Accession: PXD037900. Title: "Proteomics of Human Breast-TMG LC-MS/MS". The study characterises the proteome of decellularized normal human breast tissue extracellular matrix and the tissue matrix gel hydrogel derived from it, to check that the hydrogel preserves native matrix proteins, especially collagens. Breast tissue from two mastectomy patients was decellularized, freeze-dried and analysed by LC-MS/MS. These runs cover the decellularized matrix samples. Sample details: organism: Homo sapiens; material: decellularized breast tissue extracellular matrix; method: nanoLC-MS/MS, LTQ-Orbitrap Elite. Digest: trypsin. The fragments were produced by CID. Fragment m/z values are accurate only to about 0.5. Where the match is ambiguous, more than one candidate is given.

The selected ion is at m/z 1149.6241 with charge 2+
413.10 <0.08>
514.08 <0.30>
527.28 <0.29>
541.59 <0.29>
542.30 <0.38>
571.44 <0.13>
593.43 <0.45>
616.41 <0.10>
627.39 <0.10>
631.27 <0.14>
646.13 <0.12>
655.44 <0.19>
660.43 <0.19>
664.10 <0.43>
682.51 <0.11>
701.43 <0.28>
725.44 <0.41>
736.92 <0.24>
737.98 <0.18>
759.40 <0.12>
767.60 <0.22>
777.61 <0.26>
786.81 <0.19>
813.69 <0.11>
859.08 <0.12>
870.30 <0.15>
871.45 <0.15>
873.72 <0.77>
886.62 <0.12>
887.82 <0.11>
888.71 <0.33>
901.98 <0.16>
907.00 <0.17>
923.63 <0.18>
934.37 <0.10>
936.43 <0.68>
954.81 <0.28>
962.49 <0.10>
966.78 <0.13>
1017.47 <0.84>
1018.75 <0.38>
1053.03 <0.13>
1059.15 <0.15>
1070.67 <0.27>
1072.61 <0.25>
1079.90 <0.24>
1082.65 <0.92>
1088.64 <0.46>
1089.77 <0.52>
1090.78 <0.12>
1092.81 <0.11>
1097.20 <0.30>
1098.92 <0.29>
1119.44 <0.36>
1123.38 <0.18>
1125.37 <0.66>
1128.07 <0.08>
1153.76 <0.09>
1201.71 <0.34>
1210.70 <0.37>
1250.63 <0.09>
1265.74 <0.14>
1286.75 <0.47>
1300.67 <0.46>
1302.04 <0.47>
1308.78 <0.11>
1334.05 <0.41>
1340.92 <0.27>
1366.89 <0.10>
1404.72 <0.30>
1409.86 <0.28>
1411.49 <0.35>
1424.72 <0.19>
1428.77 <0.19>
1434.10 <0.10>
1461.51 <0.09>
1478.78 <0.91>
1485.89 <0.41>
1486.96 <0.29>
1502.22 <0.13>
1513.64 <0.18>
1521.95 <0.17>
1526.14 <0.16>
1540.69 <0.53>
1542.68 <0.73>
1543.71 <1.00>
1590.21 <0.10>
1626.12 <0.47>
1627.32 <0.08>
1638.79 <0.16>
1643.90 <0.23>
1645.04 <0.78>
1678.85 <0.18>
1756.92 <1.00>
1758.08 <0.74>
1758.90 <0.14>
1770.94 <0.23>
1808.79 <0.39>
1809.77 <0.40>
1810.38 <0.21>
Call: EDIAILTGGQVIAEEVGLTLEK
Match probability: 99%
Close rivals: -
Mods: none | Monoisotopic mass: 2297.2366 Da | Precursor error: -1.3 ppm | Share of listed intensity explained: 29% | Observed mass: 2297.234 Da
Labelled peaks:
  542.30 b5
  627.39 a6
  655.44 b6
  660.43 y6
  759.40 y7
  870.30 b9
  888.71 y8
  1017.47 y9
  1088.64 y10
  1201.71 y11
  1210.70 b12
  1300.67 y12
  1428.77 y13
  1485.89 y14
  1486.96 y14 iso1
  1542.68 y15
  1638.79 b16
  1643.90 y16
  1678.85 b17-NH3
  1756.92 y17
  1758.08 y17 iso1
  1808.79 b18
  1809.77 b18 iso1